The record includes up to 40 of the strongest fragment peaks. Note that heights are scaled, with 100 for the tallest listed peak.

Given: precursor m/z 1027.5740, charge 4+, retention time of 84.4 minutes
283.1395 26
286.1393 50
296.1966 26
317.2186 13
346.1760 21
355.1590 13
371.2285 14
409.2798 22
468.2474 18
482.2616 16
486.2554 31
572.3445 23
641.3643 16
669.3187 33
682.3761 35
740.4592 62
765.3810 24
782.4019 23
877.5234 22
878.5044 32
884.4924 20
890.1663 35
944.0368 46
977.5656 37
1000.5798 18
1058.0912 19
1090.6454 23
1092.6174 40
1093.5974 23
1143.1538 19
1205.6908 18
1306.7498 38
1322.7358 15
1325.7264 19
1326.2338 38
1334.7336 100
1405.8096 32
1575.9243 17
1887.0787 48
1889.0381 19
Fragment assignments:
m/z 283.14: int PAN
m/z 286.14: b3
m/z 296.20: int VPV
m/z 317.22: y3
m/z 371.23: int AVVT
m/z 409.28: int PVVL
m/z 468.25: b5-H2O
m/z 482.26: int PVDAV
m/z 486.26: b5
m/z 572.34: int PVVLY
m/z 682.38: b7
m/z 740.46: y7
m/z 877.52: y8
m/z 878.50: b9
m/z 890.17: y26^3
m/z 944.04: y18^2
m/z 977.57: b10
m/z 1000.58: y19^2
m/z 1058.09: y20^2
m/z 1090.65: b11
m/z 1092.62: y10
m/z 1143.15: y22^2
m/z 1205.69: y11
m/z 1306.75: y12
m/z 1322.74: b13-H2O
m/z 1325.73: y26-H2O^2
m/z 1326.23: y26-NH3^2
m/z 1334.73: y26^2
m/z 1405.81: y13
m/z 1575.92: y15
m/z 1887.08: y18
Suggested sequence: VADLSPVPVVLYSVPANTGLDLPVDAVVTLSQHPNIVGIK
Estimated probability: 90%
PTMs: none
Theoretical neutral mass: 4106.2667 Da
Error: +0.0 ppm
Explained intensity: 83%
Cleavages seen: 19 of 39
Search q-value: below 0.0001
Precursor neutral mass: 4106.267 Da
Order not fixed by the main ion series: V1-D3, L4-S5, P6-V7, P8-V9, Y12-V14, P15-T18, G19-L20, P23-D25, A26-V27, S31-Q32, P34-V37, G38-K40

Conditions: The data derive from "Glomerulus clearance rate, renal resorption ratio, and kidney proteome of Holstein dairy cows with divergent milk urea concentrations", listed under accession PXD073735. Organism: Bos taurus. The sample: strain: German Holstein; material: kidney cortex and medulla; medium: total mixed ration, 15% crude protein. Proteins were cut into peptides with trypsin. Instrument used: Q Exactive HF.